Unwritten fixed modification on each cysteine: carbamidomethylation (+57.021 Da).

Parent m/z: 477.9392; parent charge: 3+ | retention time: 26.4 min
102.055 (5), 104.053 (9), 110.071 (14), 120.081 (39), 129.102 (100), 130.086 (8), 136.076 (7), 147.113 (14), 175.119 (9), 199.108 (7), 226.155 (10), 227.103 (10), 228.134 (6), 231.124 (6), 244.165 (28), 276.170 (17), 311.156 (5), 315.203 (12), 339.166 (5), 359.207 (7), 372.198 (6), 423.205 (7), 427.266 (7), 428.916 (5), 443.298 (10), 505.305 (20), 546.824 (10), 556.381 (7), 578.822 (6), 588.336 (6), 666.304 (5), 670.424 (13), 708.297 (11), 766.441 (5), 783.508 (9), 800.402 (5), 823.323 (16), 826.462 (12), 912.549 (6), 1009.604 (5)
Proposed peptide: FKM[Oxidation]PEINIKAPK (high, 99%)
Mods: oxidation on M3
Precursor error: +0.1 ppm
Intensity explained: 77%
Bonds covered: 11 of 11
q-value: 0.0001
Observed mass: 1430.796 Da
Order not shown by the fragments: none
Fragment matches:
- y1-H2O, 129.102
- Imm-F, 120.081
- y2, 244.165
- y9 2+, 505.305
- b2, 276.170
- y1, 147.113
- y6, 670.424
- y3, 315.203
- y4, 443.298
- y10-CH4SO 2+, 546.824
- y2-H2O, 226.155
- internal PE, 227.103
- y7, 783.508
- Imm-M, 104.053
- y1-NH3, 130.086
- internal PE-CO, 199.108
- y5, 556.381
- b3, 423.205
- internal NIKA, 427.266
- b3-CH4SO, 359.207
- y8, 912.549
- y10 2+, 578.822
- internal IN, 228.134
- Imm-E, 102.055
- y9, 1009.604
- y11 3+, 428.916

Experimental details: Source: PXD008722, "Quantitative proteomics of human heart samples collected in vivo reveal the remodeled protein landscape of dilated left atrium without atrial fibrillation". The sample under study is from Homo sapiens. Experimental condition: material: right atrium biopsy; clinical group: mitral valve regurgitation; fraction: 6. The peptides result from digestion with trypsin. Acquisition details: instrument Q Exactive, fragmentation HCD.